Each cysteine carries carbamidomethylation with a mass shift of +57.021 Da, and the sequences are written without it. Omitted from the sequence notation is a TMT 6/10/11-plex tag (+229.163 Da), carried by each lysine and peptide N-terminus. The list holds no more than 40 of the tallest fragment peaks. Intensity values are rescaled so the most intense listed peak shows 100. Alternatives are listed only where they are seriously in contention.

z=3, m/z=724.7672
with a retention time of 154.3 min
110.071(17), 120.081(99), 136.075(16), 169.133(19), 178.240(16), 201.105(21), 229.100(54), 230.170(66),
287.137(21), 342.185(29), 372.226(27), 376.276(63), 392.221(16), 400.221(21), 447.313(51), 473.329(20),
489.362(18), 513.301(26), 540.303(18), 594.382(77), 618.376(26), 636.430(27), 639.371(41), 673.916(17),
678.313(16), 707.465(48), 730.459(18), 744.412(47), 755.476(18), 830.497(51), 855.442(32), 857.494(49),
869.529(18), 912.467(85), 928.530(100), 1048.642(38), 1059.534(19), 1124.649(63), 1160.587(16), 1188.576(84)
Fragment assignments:
376.276 y1 +K
447.313 y2 +A
594.382 y3 +F
707.465 y4 +I
1048.642 y7 +PMI
744.412 b5
857.494 b6 +L
928.530 b7 +A
1124.649 b9 +PV
201.105 internal PM-CO
229.100 internal PM
342.185 internal PMI
120.081 immonium F
230.170 whole tag
Best match: LQESGLAPVPMIIFAK - 99%
Formula: C96[13C]8H172N20[15N]2O25S | Theoretical neutral mass: 2171.2794 Da | Bonds covered: 8 of 15 | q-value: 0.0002 | Organism: Felis catus | Order not shown by the fragments: L1-G5, P8-V9, P10-I12

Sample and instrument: This sample is of Felis catus origin. Conditions of this sample: material: kidney medulla. Proteolytic enzyme: trypsin. Tandem mass spectra were obtained on Orbitrap Fusion Lumos.